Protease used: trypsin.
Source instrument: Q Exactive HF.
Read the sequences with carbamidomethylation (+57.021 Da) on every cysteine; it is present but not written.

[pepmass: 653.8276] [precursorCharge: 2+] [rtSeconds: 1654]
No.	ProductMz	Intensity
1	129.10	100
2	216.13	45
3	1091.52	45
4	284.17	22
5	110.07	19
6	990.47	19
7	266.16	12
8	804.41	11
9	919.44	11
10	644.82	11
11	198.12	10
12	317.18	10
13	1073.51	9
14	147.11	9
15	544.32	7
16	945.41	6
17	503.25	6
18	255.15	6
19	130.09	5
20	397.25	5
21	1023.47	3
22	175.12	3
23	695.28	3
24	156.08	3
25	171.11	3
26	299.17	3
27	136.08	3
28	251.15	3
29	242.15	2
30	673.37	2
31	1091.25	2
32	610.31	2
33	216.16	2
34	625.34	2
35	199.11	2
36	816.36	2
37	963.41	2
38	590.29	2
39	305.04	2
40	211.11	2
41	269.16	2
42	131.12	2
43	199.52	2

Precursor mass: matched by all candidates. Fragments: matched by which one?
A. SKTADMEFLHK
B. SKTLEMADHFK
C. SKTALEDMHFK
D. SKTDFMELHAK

It's A: SKTADMEFLHK.

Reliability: 0.99
Fragment matches: [(110.07, "imm. H"), (129.10, "y1-H2O"), (130.09, "y1-NH3"), (147.11, "y1"), (198.12, "b2-H2O"), (199.11, "b2-NH3"), (216.13, "b2"), (251.15, "internal LH"), (266.16, "y2-H2O"), (284.17, "y2"), (299.17, "b3-H2O"), (317.18, "b3"), (397.25, "y3"), (503.25, "b5"), (544.32, "y4"), (610.31, "y10^2+"), (644.82, "precursor-H2O^2+"), (673.37, "y5"), (804.41, "y6"), (919.44, "y7"), (990.47, "y8"), (1023.47, "b9"), (1073.51, "y9-H2O"), (1091.52, "y9")]